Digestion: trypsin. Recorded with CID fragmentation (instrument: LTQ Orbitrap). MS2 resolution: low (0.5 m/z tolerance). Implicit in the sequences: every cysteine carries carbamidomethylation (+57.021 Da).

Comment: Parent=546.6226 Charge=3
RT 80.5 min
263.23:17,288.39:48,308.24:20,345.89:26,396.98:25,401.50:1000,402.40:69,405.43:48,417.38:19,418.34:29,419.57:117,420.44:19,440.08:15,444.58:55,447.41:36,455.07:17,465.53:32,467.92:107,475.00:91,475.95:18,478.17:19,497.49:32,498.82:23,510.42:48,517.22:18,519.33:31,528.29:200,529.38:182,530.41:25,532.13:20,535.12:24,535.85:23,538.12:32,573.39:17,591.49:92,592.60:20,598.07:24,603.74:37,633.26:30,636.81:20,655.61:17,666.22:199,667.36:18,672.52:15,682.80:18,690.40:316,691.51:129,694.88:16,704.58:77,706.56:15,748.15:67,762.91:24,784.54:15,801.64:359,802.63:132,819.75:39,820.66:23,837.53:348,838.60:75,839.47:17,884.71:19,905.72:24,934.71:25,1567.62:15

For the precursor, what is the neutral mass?
By the relation M = (m/z − 1.00728) × 3, M is 1636.846 Da.

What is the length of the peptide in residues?
The peptide is 15 residues long.

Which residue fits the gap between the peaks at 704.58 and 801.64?
It works out to 97.06, which fits proline (P) (residue mass 97.05).

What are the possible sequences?
SGYPDIGFPLFPLSK
Assignment confidence: 99%

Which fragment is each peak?
401.50 [y7^2+]; 801.64 [y7]; 837.53 [b8]; 690.40 [b7]; 666.22 [y12^2+]; 802.63 [y7 iso1]; 691.51 [b7 iso1]; 419.57 [b8^2+]; 467.92 [b9^2+]; 591.49 [y5]; 475.00 [y8^2+]; 704.58 [y6]; 838.60 [b8 iso1]; 405.43 [b4]; 345.89 [b7^2+]; 934.71 [b9]; 598.07 [b11^2+]; 308.24 [b3]; 592.60 [y5 iso1]

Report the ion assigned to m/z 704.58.
Peak m/z 704.58 -> y6: the last 6 residues (LFPLSK), charge 1+.

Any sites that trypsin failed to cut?
It has none.

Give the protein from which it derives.
(E3-independent) E2 ubiquitin-conjugating enzyme UBE2O (Ube2o, Q6ZPJ3), residues 1245 to 1259.